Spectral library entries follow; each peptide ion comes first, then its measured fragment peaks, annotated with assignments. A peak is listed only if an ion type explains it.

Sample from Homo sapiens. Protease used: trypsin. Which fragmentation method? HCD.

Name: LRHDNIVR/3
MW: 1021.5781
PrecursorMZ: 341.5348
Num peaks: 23
110.072 28 H immonium
112.088 4 R-NH3 immonium
158.092 6 y(1)-NH3
175.119 52 y(1)
204.129 25 b(3)++
230.077 5 int. DN
253.167 45 b(2)-NH3
257.161 6 y(2)-NH3
261.644 30 b(4)++
270.193 21 b(2)
274.188 100 y(2)
310.151 24 b(5)-NH3++
318.664 30 b(5)++
335.858 39 parent-NH3+++
368.690 8 y(6)-NH3++
387.271 44 y(3)
407.252 22 b(3)
409.193 5 int. RHD
455.256 8 y(7)++
501.315 25 y(4)
522.280 29 b(4)
616.344 8 y(5)
619.290 6 b(5)-NH3
Reliability: high

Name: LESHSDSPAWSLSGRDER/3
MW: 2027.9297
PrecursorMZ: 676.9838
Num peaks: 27
102.055 6 E immonium
110.071 13 H immonium
159.091 5 W immonium
175.119 20 y(1)
215.139 16 a(2)
225.098 12 int. SH
243.133 18 b(2)
304.161 100 y(2)
439.230 6 a(4)
467.224 7 b(4)
567.264 28 y(15)+++
567.598 33 y(15)+++ 13C
596.274 62 y(16)+++
637.317 7 y(11)++
639.288 14 y(17)+++
669.281 4 b(6)
670.980 31 parent-H2O+++
671.314 46 parent-H2O+++ 13C
680.832 21 y(12)++
699.316 4 b(13)++
738.344 19 y(13)++
738.848 24 y(13)++ 13C
781.862 81 y(14)++
841.886 5 y(15)-NH3++
850.391 16 y(15)++
863.395 81 b(16)++
893.907 48 y(16)++
Reliability: high

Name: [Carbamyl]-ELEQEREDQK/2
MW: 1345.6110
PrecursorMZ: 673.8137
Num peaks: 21
101.071 7 Q immonium
102.055 21 E immonium
129.102 57 y(1)-H2O
130.086 25 y(1)-NH3
145.060 10 a(1)
147.113 47 y(1)
173.056 64 b(1)
215.140 11 int. LE-CO
243.135 9 int. LE
257.160 27 y(2)-H2O
258.145 52 a(2)
275.172 51 y(2)
286.139 12 b(2)
390.197 7 y(3)
415.181 8 b(3)
587.787 42 y(9)++
665.300 100 parent-NH3++
804.375 11 y(6)
932.436 31 y(7)
1061.471 26 y(8)
1072.452 48 b(8)
Reliability: high

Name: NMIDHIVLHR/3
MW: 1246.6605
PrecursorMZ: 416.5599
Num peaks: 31
110.071 23 H immonium
156.592 3 y(2)++
175.119 37 y(1)
213.134 6 y(3)++
218.095 34 a(2)
223.155 7 int. HI-CO
225.097 5 int. DH-CO
229.063 9 b(2)-NH3
246.090 11 b(2)
251.150 12 int. HI
253.093 33 int. DH
262.667 2 y(4)++
295.151 4 y(2)-NH3
312.177 32 y(2)
319.210 5 y(5)++
366.176 38 int. IDH
387.739 59 y(6)++
408.236 2 y(3)-NH3
425.260 69 y(3)
436.247 16 y(7)-H2O++
445.252 60 y(7)++
465.244 2 int. DHIV
479.261 8 int. IDHI
492.790 20 y(8)-H2O++
497.217 5 int. MIDH
501.795 60 y(8)++
524.329 100 y(4)
567.312 12 y(9)++
637.413 65 y(5)
774.467 11 y(6)
889.503 10 y(7)
Reliability: high